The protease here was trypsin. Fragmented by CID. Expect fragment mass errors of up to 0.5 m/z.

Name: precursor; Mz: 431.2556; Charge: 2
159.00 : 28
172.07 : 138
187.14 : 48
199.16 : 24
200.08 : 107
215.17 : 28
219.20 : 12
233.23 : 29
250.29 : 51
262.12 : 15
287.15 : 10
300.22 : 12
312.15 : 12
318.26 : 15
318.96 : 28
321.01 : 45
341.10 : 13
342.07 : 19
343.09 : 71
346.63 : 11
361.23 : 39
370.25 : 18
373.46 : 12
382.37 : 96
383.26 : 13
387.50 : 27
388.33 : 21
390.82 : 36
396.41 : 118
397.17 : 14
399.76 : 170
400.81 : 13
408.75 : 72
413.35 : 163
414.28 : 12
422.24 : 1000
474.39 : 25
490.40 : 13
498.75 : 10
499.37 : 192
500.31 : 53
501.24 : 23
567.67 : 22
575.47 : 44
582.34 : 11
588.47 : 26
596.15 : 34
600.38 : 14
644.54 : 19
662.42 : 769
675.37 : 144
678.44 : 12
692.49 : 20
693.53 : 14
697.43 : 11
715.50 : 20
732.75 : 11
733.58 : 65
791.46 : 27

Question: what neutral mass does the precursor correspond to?
The expression (m/z − 1.00728) × 2 evaluates to 860.497 Da.

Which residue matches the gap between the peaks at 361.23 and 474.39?
The gap amounts to 113.16; the matching residue is leucine or isoleucine (L/I) at residue mass 113.08.

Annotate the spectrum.
172.07  a2
200.08  b2
361.23  y3
422.24  prec-H2O++
474.39  y4
501.24  b5
575.47  y5
662.42  y6
733.58  y7

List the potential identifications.
(cam)-AASTLTIK
Confidence: strong